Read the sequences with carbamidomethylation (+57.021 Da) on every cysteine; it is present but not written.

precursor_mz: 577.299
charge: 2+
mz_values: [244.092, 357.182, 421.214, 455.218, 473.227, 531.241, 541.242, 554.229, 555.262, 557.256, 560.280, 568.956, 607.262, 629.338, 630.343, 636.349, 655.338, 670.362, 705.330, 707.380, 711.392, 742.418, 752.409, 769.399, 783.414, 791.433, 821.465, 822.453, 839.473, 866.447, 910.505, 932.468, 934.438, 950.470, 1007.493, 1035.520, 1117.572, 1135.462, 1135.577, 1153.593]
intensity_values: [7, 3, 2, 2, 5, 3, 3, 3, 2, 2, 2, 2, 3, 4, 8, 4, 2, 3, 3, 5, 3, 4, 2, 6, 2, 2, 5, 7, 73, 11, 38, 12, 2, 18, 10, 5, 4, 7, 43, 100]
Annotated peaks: {"473.227": "y5", "629.338": "y6 +R", "742.418": "y7 +I", "839.473": "y8 +P", "910.505": "y9 +A", "244.092": "b2 +EN", "950.470": "b9", "1007.493": "b10 +G", "455.218": "y5-H2O", "821.465": "y8-H2O", "822.453": "y8-NH3", "932.468": "b9-H2O", "1153.593": "precursor", "636.349": "internal-PIRGPD"}
Interpretation: ENAPIRGPDGK
Certainty: 99%
Also possible: none in contention
PTMs: none
Elemental formula: C48H80N16O17
Calculated monoisotopic mass: 1152.5887 Da
Matched intensity: 68%
Cleavages seen: 7 of 10
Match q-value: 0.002
Protein's organism: Mus musculus
Neutral mass: 1152.583 Da
Residues whose order the peaks leave open: E1-N2, G7-D9

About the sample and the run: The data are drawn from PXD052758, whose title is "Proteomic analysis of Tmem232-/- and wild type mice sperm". Sample: Mus musculus. Sample conditions: material: sperm from caudal epididymis; time: 8 weeks old; multiplexed genotypes: Tmem232 knockout and wild type. Protease: trypsin. The instrument was timsTOF Pro. Where isotope peaks gave a fragment's charge, it was converted to its singly charged m/z.